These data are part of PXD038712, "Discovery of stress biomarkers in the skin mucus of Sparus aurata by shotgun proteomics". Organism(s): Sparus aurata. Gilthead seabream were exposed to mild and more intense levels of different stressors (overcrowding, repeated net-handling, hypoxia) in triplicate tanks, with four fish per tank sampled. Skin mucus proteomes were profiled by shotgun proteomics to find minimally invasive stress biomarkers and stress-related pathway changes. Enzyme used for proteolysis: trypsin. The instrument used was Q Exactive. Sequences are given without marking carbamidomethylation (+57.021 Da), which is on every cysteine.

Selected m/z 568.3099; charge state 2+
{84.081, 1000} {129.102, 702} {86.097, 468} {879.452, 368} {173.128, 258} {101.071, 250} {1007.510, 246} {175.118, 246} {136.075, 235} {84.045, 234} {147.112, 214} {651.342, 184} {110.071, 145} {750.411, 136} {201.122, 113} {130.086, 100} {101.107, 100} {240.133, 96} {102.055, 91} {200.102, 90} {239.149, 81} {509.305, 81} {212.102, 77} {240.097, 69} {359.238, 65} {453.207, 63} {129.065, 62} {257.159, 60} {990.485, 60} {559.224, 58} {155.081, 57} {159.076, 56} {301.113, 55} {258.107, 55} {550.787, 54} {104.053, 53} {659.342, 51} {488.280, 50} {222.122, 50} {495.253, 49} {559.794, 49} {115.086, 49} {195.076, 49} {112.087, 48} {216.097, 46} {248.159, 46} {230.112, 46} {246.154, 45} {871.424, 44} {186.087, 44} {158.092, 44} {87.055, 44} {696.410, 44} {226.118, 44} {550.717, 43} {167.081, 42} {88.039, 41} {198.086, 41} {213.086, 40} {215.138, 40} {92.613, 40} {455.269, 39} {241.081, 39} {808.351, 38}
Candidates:
#1 KQEVYELAR (secure)
Error: +1.7 ppm
Matched intensity: 56%
Backbone bonds with an ion: 8 of 8
Order not shown by the fragments: none
Explained peaks:
- Imm-K-NH3, 84.081
- Imm-L/I, 86.097
- y(7), 879.452
- Imm-Q, 101.071
- y(8), 1007.510
- y(1), 175.118
- Imm-Y, 136.075
- Imm-E-H2O, 84.045
- y(5), 651.342
- y(6), 750.411
- a(1), 101.107
- b(2)-NH3, 240.133
- Imm-E, 102.055
- b(2)-H2O, 239.149
- y(3), 359.238
- b(2), 257.159
- y(8)-NH3, 990.485
- y(4), 488.280
- y(8)-H2O²⁺, 495.253
- parent-NH3²⁺, 559.794
- Imm-R-NH3, 112.087
- y(2), 246.154
- y(1)-NH3, 158.092